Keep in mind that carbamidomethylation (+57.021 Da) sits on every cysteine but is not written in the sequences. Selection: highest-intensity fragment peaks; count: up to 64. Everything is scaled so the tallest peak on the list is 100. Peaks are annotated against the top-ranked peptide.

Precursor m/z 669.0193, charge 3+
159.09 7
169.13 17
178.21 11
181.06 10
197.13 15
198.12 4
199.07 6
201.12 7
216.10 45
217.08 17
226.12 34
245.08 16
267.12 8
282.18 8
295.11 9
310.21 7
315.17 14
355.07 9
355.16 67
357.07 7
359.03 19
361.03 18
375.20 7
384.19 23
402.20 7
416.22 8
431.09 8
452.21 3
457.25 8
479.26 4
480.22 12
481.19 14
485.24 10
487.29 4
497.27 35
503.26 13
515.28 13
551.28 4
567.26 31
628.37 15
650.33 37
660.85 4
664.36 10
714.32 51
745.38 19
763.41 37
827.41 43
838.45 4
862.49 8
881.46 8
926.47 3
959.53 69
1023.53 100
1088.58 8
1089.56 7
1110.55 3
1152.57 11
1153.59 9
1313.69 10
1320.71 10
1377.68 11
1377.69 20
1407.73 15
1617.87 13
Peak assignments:
internal PV-CO	169.13
internal PV	197.13
internal PQ-CO	198.12
b2-NH3	199.07
internal SI	201.12
b2	216.10
internal PQ	226.12
internal PVL	310.21
b3	315.17
internal PQE	355.16
b4-H2O	384.19
b4	402.20
y4-CH4SO	416.22
internal PQEP	452.21
y4	480.22
a5	487.29
b5-H2O	497.27
y9-H2O 2+	503.26
b5	515.28
internal PQEPV	551.28
y5	567.26
b6	628.37
y6-CH4SO	650.33
internal PQEPVL	664.36
y6	714.32
y7-CH4SO	763.41
y7	827.41
y8	926.47
y9-CH4SO	959.53
y9	1023.53
y10-CH4SO	1088.58
y10	1152.57
y12-CH4SO	1313.69
y12	1377.69
Matches: {"SQVSIIPQEPVLFSGTM(+15.99)R": "99%"}
Precursor error: +0.5 ppm
Intensity explained: 72%
Cleavages seen: 12 of 17
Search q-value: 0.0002
Taxon: Trichoplusia ni
Neutral mass: 2004.036 Da

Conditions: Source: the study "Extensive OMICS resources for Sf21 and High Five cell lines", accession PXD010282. The study covers Spodoptera frugiperda and Trichoplusia ni. Experimental condition: strain: High Five; material: cells; extract: tryptic peptides, high pH reversed-phase prefractionated; method: MaxQuant Andromeda peak list, HCD FTMS. Digest: trypsin. Fragment m/z values are singly charged equivalents where a charge could be assigned, and as recorded otherwise.